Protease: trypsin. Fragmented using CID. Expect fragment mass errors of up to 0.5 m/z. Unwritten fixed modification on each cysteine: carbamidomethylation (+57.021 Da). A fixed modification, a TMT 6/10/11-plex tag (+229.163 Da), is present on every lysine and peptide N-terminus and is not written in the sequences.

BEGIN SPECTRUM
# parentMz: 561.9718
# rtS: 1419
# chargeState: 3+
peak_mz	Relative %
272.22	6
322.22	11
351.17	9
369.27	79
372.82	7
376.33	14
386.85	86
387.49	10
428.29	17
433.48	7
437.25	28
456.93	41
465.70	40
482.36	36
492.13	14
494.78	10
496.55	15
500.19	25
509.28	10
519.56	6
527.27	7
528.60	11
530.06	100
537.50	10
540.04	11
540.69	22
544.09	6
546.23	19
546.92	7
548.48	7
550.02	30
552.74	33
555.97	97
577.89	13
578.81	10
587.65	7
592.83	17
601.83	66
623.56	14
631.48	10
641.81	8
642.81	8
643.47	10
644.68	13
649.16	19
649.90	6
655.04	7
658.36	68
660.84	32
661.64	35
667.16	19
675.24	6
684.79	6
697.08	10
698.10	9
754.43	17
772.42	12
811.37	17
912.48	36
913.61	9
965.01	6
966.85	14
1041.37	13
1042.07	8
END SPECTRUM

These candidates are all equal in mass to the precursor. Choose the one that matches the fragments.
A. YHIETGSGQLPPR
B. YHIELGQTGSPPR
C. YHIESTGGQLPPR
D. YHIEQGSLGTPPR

A, namely YHIETGSGQLPPR.

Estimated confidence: 99%
Marked peaks:
| m/z | ion |
|---|---|
| 272.22 | y2 |
| 322.22 | b3^2 |
| 351.17 | y3-18 |
| 369.27 | y3 |
| 386.85 | b4^2 |
| 437.25 | b5^2 |
| 456.93 | y9^2 |
| 465.70 | b6^2 |
| 482.36 | y4 |
| 509.28 | b7^2 |
| 530.06 | b2 |
| 555.97 | precursor-18^3 |
| 577.89 | y11^2 |
| 592.83 | b9-18^2 |
| 601.83 | b9^2 |
| 643.47 | b3 |
| 658.36 | b10^2 |
| 754.43 | y7 or b4-18 |
| 772.42 | b4 |
| 811.37 | y8 |
| 912.48 | y9 |
| 913.61 | y9+i |
| 1041.37 | y10 |